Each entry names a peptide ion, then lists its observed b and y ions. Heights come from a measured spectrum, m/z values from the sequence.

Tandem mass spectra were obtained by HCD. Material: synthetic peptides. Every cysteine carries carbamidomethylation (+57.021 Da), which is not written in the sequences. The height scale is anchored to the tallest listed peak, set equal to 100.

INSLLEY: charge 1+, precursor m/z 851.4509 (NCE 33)
182.081 <3> y1;
228.134 <31> b2;
311.124 <5> y2;
315.166 <100> b3;
424.208 <4> y3;
428.250 <39> b4;
541.334 <5> b5;
670.377 <3> b6

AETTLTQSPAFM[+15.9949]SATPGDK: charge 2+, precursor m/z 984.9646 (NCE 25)
147.113 <2> y1;
201.087 <5> b2;
262.140 <2> y2;
302.135 <5> b3;
319.161 <3> y3;
403.182 <9> b4;
416.214 <92> y4;
516.266 <18> b5;
517.262 <21> y5;
569.266 <2> y11++;
588.299 <5> y6;
612.782 <2> y12++;
617.314 <12> b6;
675.331 <11> y7;
745.373 <10> b7;
783.877 <5> y15++;
822.366 <10> y8;
832.405 <22> b8;
834.401 <4> y16++;
884.925 <4> y17++;
969.435 <9> y9;
1000.495 <2> b10;
1040.472 <4> y10;
1137.525 <100> y11;
1147.563 <3> b11;
1224.557 <78> y12;
1294.598 <3> b12;
1352.615 <30> y13;
1381.630 <2> b13;
1453.663 <58> y14;
1553.715 <15> b15;
1566.747 <8> y15;
1667.795 <2> y16

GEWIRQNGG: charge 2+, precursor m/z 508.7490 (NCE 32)
133.061 <22> y2;
187.071 <24> b2;
373.151 <16> b3;
415.717 <8> y7++;
531.263 <85> y5;
642.336 <13> b5;
644.347 <89> y6;
770.394 <14> b6;
830.427 <100> y7;
884.437 <10> b7